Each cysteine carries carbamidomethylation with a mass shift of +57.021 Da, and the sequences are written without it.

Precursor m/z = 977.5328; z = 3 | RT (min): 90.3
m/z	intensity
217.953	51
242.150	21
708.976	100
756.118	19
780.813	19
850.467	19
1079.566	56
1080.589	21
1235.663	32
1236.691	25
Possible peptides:
* IQVNDLLVEVDGTSLVGVTQSFAASVLR (tentative)
Ion assignments:
242.150,b2
850.467,y8
1079.566,y10
1235.663,y12

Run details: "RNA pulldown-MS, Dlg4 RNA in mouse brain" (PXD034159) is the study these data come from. Biological source: Mus musculus. Conditions of this sample: material: brain lysate; extract: RNA pulldown eluate (biotin elution). Proteolysis: trypsin. Data were collected on Q Exactive HF.